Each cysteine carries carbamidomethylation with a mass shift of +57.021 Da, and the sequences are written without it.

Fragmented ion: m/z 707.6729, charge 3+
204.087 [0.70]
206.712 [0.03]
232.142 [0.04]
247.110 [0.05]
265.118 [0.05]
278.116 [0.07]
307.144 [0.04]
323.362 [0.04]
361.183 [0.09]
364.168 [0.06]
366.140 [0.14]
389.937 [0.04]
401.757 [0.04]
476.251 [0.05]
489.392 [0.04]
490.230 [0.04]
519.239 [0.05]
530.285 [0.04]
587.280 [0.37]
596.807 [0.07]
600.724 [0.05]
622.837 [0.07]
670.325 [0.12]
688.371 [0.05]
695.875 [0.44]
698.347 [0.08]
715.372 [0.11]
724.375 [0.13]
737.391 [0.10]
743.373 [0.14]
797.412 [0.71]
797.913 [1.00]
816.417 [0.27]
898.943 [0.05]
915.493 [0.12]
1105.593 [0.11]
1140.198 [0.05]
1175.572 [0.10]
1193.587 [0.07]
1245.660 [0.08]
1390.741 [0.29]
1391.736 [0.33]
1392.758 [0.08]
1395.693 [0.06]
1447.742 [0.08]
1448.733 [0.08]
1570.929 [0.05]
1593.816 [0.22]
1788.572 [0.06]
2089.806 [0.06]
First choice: VVYN[Glycan:HexNAc2Hex2]VTKPEGER (highly likely)
Molecular formula: C89H145N19O40
Monoisotopic mass: 2119.9896 Da
Mass error: +3.4 ppm
Explained intensity: 73%
Backbone bonds with an ion: 7 of 11
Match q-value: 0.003
Neutral mass: 2119.997 Da
Order taken from the database: Y3-N4, G10-R12
Annotation:
204.087 [0.70] HexNAc oxonium
206.712 [0.03] ?
232.142 [0.04] ?
247.110 [0.05] ?
265.118 [0.05] ?
278.116 [0.07] int. YN
307.144 [0.04] ?
323.362 [0.04] ?
361.183 [0.09] y3
364.168 [0.06] ?
366.140 [0.14] HexHexNAc oxonium
389.937 [0.04] ?
401.757 [0.04] ?
476.251 [0.05] b4
489.392 [0.04] ?
490.230 [0.04] y4
519.239 [0.05] ?
530.285 [0.04] ?
587.280 [0.37] y5
596.807 [0.07] y10(2+)
600.724 [0.05] ?
622.837 [0.07] ?
670.325 [0.12] ?
688.371 [0.05] ?
695.875 [0.44] Y0(2+)
698.347 [0.08] y6-17
715.372 [0.11] y6
724.375 [0.13] ?
737.391 [0.10] ?
743.373 [0.14] ?
797.412 [0.71] Y1(2+)
797.913 [1.00] Y1(2+) isotope
816.417 [0.27] y7
898.943 [0.05] Y2(2+)
915.493 [0.12] y8
1105.593 [0.11] ?
1140.198 [0.05] ?
1175.572 [0.10] y10-17
1193.587 [0.07] ?
1245.660 [0.08] ?
1390.741 [0.29] Y0
1391.736 [0.33] Y0 isotope
1392.758 [0.08] ?
1395.693 [0.06] ?
1447.742 [0.08] ?
1448.733 [0.08] ?
1570.929 [0.05] ?
1593.816 [0.22] Y1
1788.572 [0.06] ?
2089.806 [0.06] ?

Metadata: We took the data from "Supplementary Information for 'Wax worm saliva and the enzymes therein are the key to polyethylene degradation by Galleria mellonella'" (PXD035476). The sample was prepared from Galleria mellonella. Recorded for this sample: material: saliva; time: larva; medium: beeswax. Proteins were digested with trypsin. Source instrument: Q Exactive HF.